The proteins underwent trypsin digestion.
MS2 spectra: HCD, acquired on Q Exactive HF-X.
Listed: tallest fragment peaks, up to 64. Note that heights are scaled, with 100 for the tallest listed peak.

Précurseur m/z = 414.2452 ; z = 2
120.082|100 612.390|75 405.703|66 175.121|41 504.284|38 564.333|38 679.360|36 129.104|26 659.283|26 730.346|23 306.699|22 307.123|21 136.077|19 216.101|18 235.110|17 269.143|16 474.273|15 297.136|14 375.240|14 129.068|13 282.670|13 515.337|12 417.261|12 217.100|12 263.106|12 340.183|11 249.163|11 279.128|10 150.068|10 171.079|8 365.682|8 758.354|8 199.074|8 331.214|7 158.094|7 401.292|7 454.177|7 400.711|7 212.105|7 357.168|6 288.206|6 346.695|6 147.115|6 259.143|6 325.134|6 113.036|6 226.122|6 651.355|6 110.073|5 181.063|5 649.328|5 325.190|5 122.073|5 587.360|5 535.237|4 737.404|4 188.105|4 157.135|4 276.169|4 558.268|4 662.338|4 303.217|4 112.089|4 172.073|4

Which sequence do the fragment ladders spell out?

A neutral mass of 826.476 Da follows from the precursor at m/z 414.2452 with charge 2+.

y series, read from the C-terminus, starting from water plus a proton (19.018):
y1 175.121: +156.103 = R
y2 288.206: +113.085 = L/I
y3 401.292: +113.086 = L/I
y4 515.337: +114.045 = N
y5 612.390: +97.053 = P
How far from the last y ion to MH+? 215.09 = possibly N + T, or Q + S

These singly charged ions give only part of the sequence: [215.09]PNLLR. L stands for leucine or isoleucine, which have the same mass.

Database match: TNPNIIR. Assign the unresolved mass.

TN accounts for the 215.09 gap (calc. 215.091).
Calculated mass 826.466 Da; observed 826.476 Da.

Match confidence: 99%
Fragment annotation: 112.089 (imm R-NH3), 158.094 (y1-NH3), 175.121 (y1), 188.105 (a2), 199.074 (b2-NH3), 216.101 (b2), 288.206 (y2), 306.699 (y5 2+), 325.190 (int PNI), 401.292 (y3), 515.337 (y4), 612.390 (y5)